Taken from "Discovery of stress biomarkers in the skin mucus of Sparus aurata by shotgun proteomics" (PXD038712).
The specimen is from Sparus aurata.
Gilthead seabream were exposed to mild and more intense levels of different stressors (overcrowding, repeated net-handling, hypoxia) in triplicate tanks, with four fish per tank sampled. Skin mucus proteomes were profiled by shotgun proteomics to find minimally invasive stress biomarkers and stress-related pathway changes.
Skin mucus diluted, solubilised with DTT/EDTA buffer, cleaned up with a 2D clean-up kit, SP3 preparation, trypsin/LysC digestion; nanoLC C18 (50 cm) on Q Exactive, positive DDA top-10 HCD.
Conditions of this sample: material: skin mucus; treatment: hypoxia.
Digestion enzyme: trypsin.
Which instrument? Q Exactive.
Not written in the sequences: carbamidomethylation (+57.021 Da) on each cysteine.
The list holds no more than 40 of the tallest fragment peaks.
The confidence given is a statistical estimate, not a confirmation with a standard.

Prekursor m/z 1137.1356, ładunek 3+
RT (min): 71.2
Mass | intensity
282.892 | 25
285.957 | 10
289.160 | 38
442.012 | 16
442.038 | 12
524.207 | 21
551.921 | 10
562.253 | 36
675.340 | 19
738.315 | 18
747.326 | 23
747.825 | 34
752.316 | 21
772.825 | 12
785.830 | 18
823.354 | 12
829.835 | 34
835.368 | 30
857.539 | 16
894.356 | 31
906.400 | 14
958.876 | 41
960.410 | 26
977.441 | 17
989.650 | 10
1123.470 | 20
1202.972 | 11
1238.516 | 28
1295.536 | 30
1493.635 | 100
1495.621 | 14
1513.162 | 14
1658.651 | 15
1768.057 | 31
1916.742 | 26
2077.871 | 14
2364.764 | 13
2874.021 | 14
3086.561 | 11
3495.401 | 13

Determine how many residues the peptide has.
Residues: 30.

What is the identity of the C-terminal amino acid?
Arginine, i.e. R.

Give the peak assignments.
289.160 (y2); 562.253 (y5); 675.340 (y6); 835.368 (y7); 906.400 (y8); 977.441 (y9); 1238.516 (y11); 1295.536 (y12); 1493.635 (y14); 747.326 (y14 2+); 524.207 (b5); 752.316 (b7); 823.354 (b8); 960.410 (b9); 1123.470 (b10); 1658.651 (b14); 829.835 (b14 2+); 894.356 (b15 2+); 1916.742 (b16); 958.876 (b16 2+); 738.315 (y14-H2O 2+); 747.825 (y14 2+ 13C)

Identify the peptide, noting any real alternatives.
AEDAHIDAHYYEQDEEPTGTCAACITGDNR (prob. 99%)